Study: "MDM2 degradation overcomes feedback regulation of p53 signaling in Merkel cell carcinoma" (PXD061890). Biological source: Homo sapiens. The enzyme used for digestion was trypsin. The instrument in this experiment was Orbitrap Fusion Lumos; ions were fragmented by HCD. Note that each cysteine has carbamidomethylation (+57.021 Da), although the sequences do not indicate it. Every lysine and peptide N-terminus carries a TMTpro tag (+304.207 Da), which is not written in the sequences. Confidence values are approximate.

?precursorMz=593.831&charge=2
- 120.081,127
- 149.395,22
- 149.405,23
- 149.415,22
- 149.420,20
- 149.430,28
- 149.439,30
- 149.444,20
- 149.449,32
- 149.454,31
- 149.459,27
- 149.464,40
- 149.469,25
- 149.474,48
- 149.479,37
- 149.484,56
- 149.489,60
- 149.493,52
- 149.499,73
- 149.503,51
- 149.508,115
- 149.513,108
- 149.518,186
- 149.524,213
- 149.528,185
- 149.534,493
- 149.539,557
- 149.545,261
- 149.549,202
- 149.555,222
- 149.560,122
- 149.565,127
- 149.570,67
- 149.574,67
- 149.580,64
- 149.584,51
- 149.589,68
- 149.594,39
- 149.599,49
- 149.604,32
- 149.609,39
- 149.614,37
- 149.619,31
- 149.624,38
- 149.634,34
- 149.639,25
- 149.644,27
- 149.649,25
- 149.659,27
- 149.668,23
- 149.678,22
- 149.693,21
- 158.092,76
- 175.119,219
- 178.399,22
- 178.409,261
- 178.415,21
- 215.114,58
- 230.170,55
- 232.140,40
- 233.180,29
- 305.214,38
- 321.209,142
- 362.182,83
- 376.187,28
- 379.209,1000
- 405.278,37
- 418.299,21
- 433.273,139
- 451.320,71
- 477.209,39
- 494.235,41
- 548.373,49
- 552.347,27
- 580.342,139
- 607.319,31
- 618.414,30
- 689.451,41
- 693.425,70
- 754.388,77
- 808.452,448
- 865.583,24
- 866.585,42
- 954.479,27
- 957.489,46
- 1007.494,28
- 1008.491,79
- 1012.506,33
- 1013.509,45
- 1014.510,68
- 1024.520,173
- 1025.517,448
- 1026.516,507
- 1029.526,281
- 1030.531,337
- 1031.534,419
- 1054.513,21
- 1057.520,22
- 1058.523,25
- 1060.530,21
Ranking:
1) QFLDFGR	0.99
PTMs: only the fixed ones
Elemental formula: C49[13C]7H84N12[15N]2O14
Calculated monoisotopic mass: 1185.6467 Da
Intensity explained: 26%
Neutral mass: 1185.647 Da
Interpreted peaks: 379.209 y3, 808.452 b4, 175.119 y1, 580.342 b2, 433.273 b1, 120.081 immonium F, 362.182 y3-17, 754.388 y6, 158.092 y1-17, 693.425 b3, 215.114 y2-17, 494.235 y4, 232.140 y2, 477.209 y4-17, 305.214 intact tag, 405.278 a1, 607.319 y5, 376.187 internal-FLD, 552.347 a2